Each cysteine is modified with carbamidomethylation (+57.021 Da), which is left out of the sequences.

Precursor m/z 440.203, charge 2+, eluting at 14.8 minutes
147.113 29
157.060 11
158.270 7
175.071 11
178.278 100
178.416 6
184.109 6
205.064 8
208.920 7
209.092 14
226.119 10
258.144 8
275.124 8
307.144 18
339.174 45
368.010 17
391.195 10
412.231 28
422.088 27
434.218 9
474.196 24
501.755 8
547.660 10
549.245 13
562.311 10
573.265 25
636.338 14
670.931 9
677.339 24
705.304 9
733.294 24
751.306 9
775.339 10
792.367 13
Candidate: SDKNQCK
Certainty: tentative
Not ruled out: SKDNQCK [doubtful]
Observed mass: 878.391 Da
Fragment annotation (first sequence): 147.113 (y1), 175.071 (a2), 275.124 (y4(2+)), 307.144 (y2), 339.174 (y5(2+)), 549.245 (y4), 573.265 (b5), 677.339 (y5), 705.304 (a6), 733.294 (b6), 775.339 (y6-17), 792.367 (y6)

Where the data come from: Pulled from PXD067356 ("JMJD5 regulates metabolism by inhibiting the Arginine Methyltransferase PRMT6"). Species in the dataset: Homo sapiens and Mus musculus. PAC digest on HILIC beads (KingFisher) with trypsin; nanoLC on 25 cm Aurora C18 column, 70 min gradient; Orbitrap Fusion Lumos, DIA mode (45 windows). Experimental condition: genotype: JMJD5 wild type. Digestion of the proteins employed trypsin. Peptides were fragmented with HCD and the spectra were recorded on Orbitrap Fusion Lumos.